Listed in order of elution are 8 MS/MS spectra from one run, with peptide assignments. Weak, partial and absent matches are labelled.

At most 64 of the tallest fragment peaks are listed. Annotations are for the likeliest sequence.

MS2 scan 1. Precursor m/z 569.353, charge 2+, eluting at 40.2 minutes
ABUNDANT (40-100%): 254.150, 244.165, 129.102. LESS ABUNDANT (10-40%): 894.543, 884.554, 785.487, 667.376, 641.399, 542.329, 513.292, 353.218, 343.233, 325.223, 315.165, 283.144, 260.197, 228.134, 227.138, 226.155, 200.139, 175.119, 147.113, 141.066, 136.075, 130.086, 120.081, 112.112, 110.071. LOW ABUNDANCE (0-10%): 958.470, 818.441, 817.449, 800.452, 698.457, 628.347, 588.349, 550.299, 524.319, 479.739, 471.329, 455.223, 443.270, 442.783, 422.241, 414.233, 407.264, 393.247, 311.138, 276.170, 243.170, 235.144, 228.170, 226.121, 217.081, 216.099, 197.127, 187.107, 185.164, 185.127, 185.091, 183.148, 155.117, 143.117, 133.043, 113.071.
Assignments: 147.113 = y1 +K, 244.165 = y2 +P, 343.233 = y3 +V, 471.329 = y4 +K, 698.457 = y6 +QV, 785.487 = y7 +S, 393.247 = y7^2, 884.554 = y8 +V, 442.783 = y8^2, 141.066 = b2 +[Delta:H(2)C(2)]-GG, 254.150 = b3 +I, 353.218 = b4 +V, 667.376 = b7 +SQV, 894.543 = b9 +KV, 129.102 = y1-H2O, 130.086 = y1-NH3, 227.138 = y2-NH3, 325.223 = y3-H2O, 422.241 = b5-H2O, 550.299 = b6-H2O, 113.071 = a2, 226.155 = a3, 187.107 = int. VS, 197.127 = int. VP, 200.139 = int. QV-CO, 216.099 = int. SQ, 228.134 = int. QV, 228.170 = int. VK, 315.165 = int. VSQ, 414.233 = int. VSQV
Leading candidate: [Delta:H(2)C(2)]-GGIVSQVKVPK
Confidence: fairly confident
Mods: an acetaldehyde adduct on the N-terminus; Protein: Ubiquitin-like modifier-activating enzyme 1 (UBA1, P22314); Location: 289-299

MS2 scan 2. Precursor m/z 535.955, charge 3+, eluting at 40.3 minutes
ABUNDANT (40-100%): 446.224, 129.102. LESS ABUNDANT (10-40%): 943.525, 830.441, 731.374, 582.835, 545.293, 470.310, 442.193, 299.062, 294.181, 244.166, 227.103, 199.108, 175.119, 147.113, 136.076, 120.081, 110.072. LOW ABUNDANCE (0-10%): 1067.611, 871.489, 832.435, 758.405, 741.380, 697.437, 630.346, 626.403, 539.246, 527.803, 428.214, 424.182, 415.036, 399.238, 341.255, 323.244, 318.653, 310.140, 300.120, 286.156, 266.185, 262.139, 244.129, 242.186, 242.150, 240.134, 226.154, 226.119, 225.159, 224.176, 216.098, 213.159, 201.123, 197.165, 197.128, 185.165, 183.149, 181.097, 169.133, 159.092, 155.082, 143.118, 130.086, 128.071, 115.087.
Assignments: 147.113 = y1 +K, 244.166 = y2 +P, 630.346 = y5 +EEK, 758.405 = y6 +Q, 871.489 = y7 +I, 1067.611 = y9 +PV, 582.835 = y10^2 +P, 227.103 = b2 +[Delta:H(2)C(2)]-EA, 442.193 = b4 +TN, 539.246 = b5 +P, 129.102 = y1-H2O, 130.086 = y1-NH3, 226.154 = y2-H2O, 242.150 = y4-H2O^2, 741.380 = y6-NH3, 310.140 = b3-H2O, 424.182 = b4-H2O, 830.441 = b8-H2O, 128.071 = a1, 199.108 = a2, 294.181 = int. PPV
Leading candidate: [Delta:H(2)C(2)]-EATNPPVIQEEKPK
Confidence: fairly confident
Mods: an acetaldehyde adduct on the N-terminus; Protein: Protein disulfide-isomerase A3 (PDIA3, P30101); Location: 483-496

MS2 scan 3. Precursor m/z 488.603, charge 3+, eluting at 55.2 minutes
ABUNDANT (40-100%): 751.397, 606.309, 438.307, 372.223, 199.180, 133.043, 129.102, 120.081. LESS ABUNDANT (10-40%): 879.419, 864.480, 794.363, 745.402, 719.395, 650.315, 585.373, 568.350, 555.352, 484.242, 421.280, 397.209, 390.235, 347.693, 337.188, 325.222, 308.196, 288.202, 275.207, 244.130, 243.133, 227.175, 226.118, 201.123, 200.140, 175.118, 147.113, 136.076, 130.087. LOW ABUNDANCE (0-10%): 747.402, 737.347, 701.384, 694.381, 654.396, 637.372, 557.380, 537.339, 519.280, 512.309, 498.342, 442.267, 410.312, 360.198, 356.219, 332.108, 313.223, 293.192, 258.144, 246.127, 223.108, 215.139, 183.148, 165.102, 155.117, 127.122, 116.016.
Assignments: 147.113 = y1 +K, 275.207 = y2 +K, 390.235 = y3 +D, 519.280 = y4 +E, 606.309 = y5 +S, 719.395 = y6 +L, 360.198 = y6^2, 879.419 = y7 +C[Carbamidomethyl], 155.117 = b1 +[Delta:H(2)C(2)]-K, 325.222 = b3 +AV, 438.307 = b4 +L, 585.373 = b5 +F, 293.192 = b5^2, 745.402 = b6 +C[Carbamidomethyl], 129.102 = y1-H2O, 130.087 = y1-NH3, 372.223 = y3-H2O, 701.384 = y6-H2O, 308.196 = b3-NH3, 421.280 = b4-NH3, 568.350 = b5-NH3, 127.122 = a1, 410.312 = a4, 557.380 = a5, 201.123 = int. LS, 244.130 = int. DK, 332.108 = int. SED, 120.081 = imm F, 133.043 = imm C(cam)
Leading candidate: [Delta:H(2)C(2)]-KAVLFC[Carbamidomethyl]LSEDKK
Confidence: fairly confident
Mods: an acetaldehyde adduct on the N-terminus and carbamidomethylation on C6; Protein: Cofilin-1 (CFL1, P23528); Location: 34-45

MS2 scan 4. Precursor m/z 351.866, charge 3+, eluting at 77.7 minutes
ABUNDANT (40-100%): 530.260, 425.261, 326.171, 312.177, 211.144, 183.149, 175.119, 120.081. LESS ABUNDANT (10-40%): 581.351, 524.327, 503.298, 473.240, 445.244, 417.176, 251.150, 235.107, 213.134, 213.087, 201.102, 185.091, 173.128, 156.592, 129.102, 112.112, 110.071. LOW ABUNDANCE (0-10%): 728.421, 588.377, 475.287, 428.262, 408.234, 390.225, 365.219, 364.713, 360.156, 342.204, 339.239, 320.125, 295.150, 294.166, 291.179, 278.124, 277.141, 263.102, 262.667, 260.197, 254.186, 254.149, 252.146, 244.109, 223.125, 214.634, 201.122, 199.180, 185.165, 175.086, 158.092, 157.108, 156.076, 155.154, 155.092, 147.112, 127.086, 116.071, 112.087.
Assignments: 175.119 = y1 +R, 312.177 = y2 +H, 156.592 = y2^2, 425.261 = y3 +L, 213.134 = y3^2, 524.327 = y4 +V, 262.667 = y4^2, 581.351 = y5 +G, 291.179 = y5^2, 728.421 = y6 +F, 364.713 = y6^2, 211.144 = b2 +[Delta:H(2)C(2)]-LA, 326.171 = b3 +D, 473.240 = b4 +F, 530.260 = b5 +G, 157.108 = y1-H2O, 158.092 = y1-NH3, 294.166 = y2-H2O, 295.150 = y2-NH3, 408.234 = y3-NH3, 112.112 = a1, 183.149 = a2, 445.244 = a4, 235.107 = int. DF-CO, 251.150 = int. LH, 263.102 = int. DF, 320.125 = int. DFG, 110.071 = imm H, 112.087 = imm R-NH3, 120.081 = imm F
Leading candidate: [Delta:H(2)C(2)]-LADFGVLHR
Confidence: fairly confident
Mods: an acetaldehyde adduct on the N-terminus; Protein: Threonine--tRNA ligase 1, cytoplasmic (TARS1, P26639); Location: 434-442

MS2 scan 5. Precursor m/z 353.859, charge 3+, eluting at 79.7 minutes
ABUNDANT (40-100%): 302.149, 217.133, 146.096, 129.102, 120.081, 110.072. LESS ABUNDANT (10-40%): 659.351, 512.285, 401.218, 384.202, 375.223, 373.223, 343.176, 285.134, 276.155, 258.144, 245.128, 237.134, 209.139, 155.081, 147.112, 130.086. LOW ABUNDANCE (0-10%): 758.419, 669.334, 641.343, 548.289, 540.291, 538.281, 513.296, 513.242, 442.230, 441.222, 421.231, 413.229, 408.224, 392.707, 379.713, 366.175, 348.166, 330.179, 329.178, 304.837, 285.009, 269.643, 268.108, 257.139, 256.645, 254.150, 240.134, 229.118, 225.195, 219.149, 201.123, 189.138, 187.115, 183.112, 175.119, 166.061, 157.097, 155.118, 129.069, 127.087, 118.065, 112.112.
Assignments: 147.112 = y1 +K, 276.155 = y2 +E, 375.223 = y3 +V, 512.285 = y4 +H, 256.645 = y4^2, 659.351 = y5 +F, 330.179 = y5^2, 758.419 = y6 +V, 379.713 = y6^2, 408.224 = y7^2 +G, 245.128 = b2 +[Delta:H(2)C(2)]-FA, 302.149 = b3 +G, 401.218 = b4 +V, 548.289 = b5 +F, 343.176 = b6^2 +H, 392.707 = b7^2 +V, 129.102 = y1-H2O, 130.086 = y1-NH3, 258.144 = y2-H2O, 641.343 = y5-H2O, 146.096 = a1, 217.133 = a2, 373.223 = a4, 157.097 = int. GV, 201.123 = int. VE-CO, 209.139 = int. HV-CO, 229.118 = int. VE, 237.134 = int. HV, 257.139 = int. FH-CO, 285.134 = int. FH, 348.166 = int. HVE-H2O, 366.175 = int. HVE, 384.202 = int. VFH, 441.222 = int. GVFH, 513.242 = int. FHVE, 110.072 = imm H, 120.081 = imm F
Leading candidate: [Delta:H(2)C(2)]-FAGVFHVEK
Confidence: fairly confident
Mods: an acetaldehyde adduct on the N-terminus; Protein: CD44 antigen (CD44, P16070); Location: 30-38

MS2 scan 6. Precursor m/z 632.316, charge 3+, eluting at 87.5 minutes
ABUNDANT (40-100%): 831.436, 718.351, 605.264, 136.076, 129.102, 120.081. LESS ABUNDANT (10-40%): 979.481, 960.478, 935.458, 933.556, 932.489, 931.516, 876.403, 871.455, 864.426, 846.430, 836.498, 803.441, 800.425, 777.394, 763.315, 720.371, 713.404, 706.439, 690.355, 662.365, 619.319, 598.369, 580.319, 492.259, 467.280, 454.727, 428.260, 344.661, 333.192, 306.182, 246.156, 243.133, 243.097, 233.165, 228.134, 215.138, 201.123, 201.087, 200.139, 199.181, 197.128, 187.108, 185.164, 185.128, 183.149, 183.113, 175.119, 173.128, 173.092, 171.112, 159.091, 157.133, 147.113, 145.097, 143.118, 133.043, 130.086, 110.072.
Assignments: 175.119 = y1 +R, 246.156 = y2 +A, 492.259 = y4 +M[Oxidation]V, 662.365 = y6 +GI, 777.394 = y7 +D, 864.426 = y8 +S, 935.458 = y9 +A, 605.264 = b4, 718.351 = b5 +I, 831.436 = b6 +L, 960.478 = b7 +E, 428.260 = y4-CH4SO, 598.369 = y6-CH4SO, 800.425 = y8-CH4SO, 690.355 = a5, 803.441 = a6, 932.489 = a7, 120.081 = imm F
Leading candidate: [Carbamidomethyl]-RFDEILEASDGIM[Oxidation]VAR
Confidence: tentative
Other possibilities: RFDE[Carbamidomethyl]ILEASDGIM[Oxidation]VAR [doubtful]

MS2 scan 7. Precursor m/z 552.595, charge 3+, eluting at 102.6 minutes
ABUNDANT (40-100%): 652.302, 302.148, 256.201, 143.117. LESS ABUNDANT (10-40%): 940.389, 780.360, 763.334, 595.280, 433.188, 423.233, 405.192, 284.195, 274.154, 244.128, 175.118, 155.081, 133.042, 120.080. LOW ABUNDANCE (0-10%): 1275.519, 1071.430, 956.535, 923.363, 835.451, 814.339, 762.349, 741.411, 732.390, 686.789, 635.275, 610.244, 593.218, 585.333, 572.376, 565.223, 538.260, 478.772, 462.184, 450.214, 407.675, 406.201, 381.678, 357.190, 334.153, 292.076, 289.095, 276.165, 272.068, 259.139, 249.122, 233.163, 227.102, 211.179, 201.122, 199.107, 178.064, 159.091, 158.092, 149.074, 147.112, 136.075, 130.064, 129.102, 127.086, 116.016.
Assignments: 175.118 = y1 +R, 276.165 = y2 +T, 423.233 = y3 +F, 538.260 = y4 +D, 595.280 = y5 +G, 652.302 = y6 +G, 780.360 = y7 +Q, 940.389 = y8 +C[Carbamidomethyl], 1071.430 = y9 +M, 1275.519 = y11 +GF, 686.789 = y12^2 +P, 284.195 = b2 +[Carbamidomethyl]-II, 585.333 = b5 +PGF, 158.092 = y1-NH3, 259.139 = y2-NH3, 635.275 = y6-NH3, 762.349 = y7-H2O, 763.334 = y7-NH3, 381.678 = y7-H2O^2, 923.363 = y8-NH3, 462.184 = y8-NH3^2, 143.117 = a1, 256.201 = a2, 127.086 = int. PG-CO, 155.081 = int. PG, 249.122 = int. FT, 289.095 = int. C[Carbamidomethyl]Q, 292.076 = int. MC[Carbamidomethyl], 302.148 = int. PGF, 433.188 = int. PGFM, 593.218 = int. PGFMC[Carbamidomethyl], 120.080 = imm F, 133.042 = imm C(cam)
Leading candidate: [Carbamidomethyl]-IIPGFMC[Carbamidomethyl]QGGDFTR
Confidence: leaning

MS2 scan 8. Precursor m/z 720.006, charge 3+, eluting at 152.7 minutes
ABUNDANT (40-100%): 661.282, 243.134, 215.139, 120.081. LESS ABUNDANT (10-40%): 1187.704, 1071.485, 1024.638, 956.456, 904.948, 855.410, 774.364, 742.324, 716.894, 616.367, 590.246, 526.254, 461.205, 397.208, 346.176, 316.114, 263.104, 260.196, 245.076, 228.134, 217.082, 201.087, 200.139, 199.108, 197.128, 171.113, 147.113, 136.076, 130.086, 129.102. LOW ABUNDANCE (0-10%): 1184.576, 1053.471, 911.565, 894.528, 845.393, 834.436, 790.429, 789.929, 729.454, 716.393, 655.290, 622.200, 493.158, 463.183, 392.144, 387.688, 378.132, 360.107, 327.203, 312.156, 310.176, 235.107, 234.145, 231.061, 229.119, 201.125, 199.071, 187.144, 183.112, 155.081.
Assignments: 147.113 = y1 +K, 310.176 = y2 +Y, 397.208 = y3 +S, 526.254 = y4 +E, 655.290 = y5 +E, 742.324 = y6 +S, 855.410 = y7 +L, 956.456 = y8 +T, 1071.485 = y9 +D, 1184.576 = y10 +L, 199.108 = b2 +[Delta:H(2)C(2)]-TA, 346.176 = b3 +F, 461.205 = b4 +D, 590.246 = b5 +E, 661.282 = b6 +A, 774.364 = b7 +I, 129.102 = y1-H2O, 130.086 = y1-NH3, 1053.471 = y9-H2O, 171.113 = a2, 183.112 = int. LS-H2O, 187.144 = int. TL-CO, 197.128 = int. TL-H2O, 199.071 = int. DT-H2O, 201.087 = int. EA, 201.125 = int. LS, 215.139 = int. TL, 217.082 = int. DT, 229.119 = int. LD, 235.107 = int. FD-CO, 243.134 = int. EL, 245.076 = int. DE, 263.104 = int. FD, 316.114 = int. DEA, 392.144 = int. FDE, 463.183 = int. AFDE, 120.081 = imm F, 136.076 = imm Y
Leading candidate: [Delta:H(2)C(2)]-TAFDEAIAELDTLSEESYK
Confidence: fairly confident
Mods: an acetaldehyde adduct on the N-terminus; Protein: 14-3-3 protein zeta/delta (YWHAZ, P63104); Location: 194-212

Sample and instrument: The biological material was derived from Homo sapiens. Sample details: strain: LN308 glioblastoma cell line; material: conditioned medium (secretome); medium: serum-free DMEM; extract: ethanol-precipitated proteins, tryptic digest. Digestion was done with trypsin. Precursors were fragmented using HCD; instrument: Q Exactive.